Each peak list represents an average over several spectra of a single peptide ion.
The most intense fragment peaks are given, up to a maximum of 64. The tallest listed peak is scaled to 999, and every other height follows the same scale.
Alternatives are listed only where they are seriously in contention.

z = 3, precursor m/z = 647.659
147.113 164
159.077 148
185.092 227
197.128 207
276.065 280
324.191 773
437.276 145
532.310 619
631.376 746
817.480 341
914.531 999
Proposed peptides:
- Q[Gln->pyro-Glu]IVLN[Deamidated]C[Carbamidomethyl]GEEPSVVANTVK | 0.90
Modified residues: cyclisation to pyroglutamate on Q1, deamidation on N5 and carbamidomethylation on C6 | Calculated monoisotopic mass: 1939.9561 Da | Protein: Chaperonin GroEL (groEL, P0A6F5) | Location: 453-470 | Species: Escherichia coli | Order not fixed by the main ion series: Q1-V3, N5-E9, S11-V12, A14-V17
Marked peaks: 147.113 y1; 185.092 internal PS; 197.128 a2; 276.065 internal N[Deamidated]C[Carbamidomethyl]; 324.191 b3; 437.276 b4; 532.310 y5; 631.376 y6; 817.480 y8; 914.531 y9

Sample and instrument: The sample derives from Escherichia coli. Fragmentation technique: HCD.